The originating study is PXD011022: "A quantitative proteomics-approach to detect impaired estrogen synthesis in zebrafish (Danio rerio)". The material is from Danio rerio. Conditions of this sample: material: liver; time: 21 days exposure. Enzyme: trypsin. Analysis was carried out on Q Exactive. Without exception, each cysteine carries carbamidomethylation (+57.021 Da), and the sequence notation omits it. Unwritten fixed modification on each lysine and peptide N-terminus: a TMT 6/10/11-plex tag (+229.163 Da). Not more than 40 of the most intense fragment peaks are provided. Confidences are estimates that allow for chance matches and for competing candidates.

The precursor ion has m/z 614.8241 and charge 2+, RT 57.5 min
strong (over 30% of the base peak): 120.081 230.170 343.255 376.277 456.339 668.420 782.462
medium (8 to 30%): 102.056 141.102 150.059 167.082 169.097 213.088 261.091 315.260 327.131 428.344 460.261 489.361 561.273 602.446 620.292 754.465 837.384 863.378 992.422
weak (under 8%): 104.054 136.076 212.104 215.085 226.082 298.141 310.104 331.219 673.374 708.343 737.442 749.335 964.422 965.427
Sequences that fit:
#1 LIPDNPAEM 98%
Mods: only the fixed ones
Molecular formula: C51[13C]4H90N11[15N]O17S
Theoretical neutral mass: 1227.6372 Da
Precursor mass error: -2.9 ppm
Bonds covered: 5 of 8
Protein's organism: Danio rerio
Observed mass: 1227.634 Da
Specificity: one end was not made by the enzyme
Order not fixed by the main ion series: P3-D4, P6-E8
Matched peaks:
150.059 y1
343.255 b1
456.339 b2
668.420 b4
782.462 b5
261.091 y2-H2O
315.260 a1
428.344 a2
754.465 a5
141.102 PA-CO internal
169.097 PA internal
212.104 NP internal
213.088 PD internal
298.141 PAE internal
327.131 PDN internal
102.056 imm E
104.054 imm M
230.170 cleaved tag